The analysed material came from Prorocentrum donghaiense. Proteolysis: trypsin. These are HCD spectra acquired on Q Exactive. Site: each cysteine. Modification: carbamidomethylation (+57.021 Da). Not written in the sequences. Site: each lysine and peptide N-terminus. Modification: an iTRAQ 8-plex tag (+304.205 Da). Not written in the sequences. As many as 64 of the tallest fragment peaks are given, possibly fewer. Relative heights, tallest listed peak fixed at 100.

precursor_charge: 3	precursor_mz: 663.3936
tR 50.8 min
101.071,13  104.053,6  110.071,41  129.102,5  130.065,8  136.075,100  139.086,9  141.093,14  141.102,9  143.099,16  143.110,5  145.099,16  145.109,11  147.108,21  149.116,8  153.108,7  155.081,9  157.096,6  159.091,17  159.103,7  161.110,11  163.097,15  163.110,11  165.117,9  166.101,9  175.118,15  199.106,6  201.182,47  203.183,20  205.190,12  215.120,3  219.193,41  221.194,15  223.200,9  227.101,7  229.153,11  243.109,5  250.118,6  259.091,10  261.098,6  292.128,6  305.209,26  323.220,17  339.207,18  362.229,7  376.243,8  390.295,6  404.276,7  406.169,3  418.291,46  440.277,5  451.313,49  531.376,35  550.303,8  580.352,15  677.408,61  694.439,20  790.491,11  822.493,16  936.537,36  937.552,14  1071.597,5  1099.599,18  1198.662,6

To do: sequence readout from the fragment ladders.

For precursor m/z 663.3936 and charge 3+: neutral mass 1987.159 Da.

y ladder, read from the C-terminal end, beginning with water plus a proton (19.018):
y1 451.313: +432.295 = K(+304.21)
y2 580.352: +129.039 = E
y3 677.408: +97.056 = P
y4 790.491: +113.083 = L/I
What is left from the last y ion to MH+: 1197.68 = an unresolved gap

b ladder, starting at 1.007 for a proton, read from the N-terminus:
b1 418.291: +417.284 = L/I with the terminal +304.21
b2 531.376: +113.085 = L/I
b3 694.439: +163.063 = Y
b4 822.493: +128.054 = Q
b5 936.537: +114.044 = N
b6 1099.599: +163.062 = Y
b7 1198.662: +99.063 = V

For the matched peptide, ILYQNYVIPEK, the calculated mass is 1987.160 Da. The ladders do not distinguish L from I.

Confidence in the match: very strong
Peak annotations:
101.071	imm Q
136.075	imm Y
199.106	internal-PE-CO
227.101	internal-PE
292.128	internal-YQ
305.209	tag ion
339.207	y3 2+
390.295	a1
406.169	internal-YQN
418.291	b1
451.313	y1
531.376	b2
580.352	y2
677.408	y3
694.439	b3
790.491	y4
822.493	b4
936.537	b5
1071.597	a6
1099.599	b6
1198.662	b7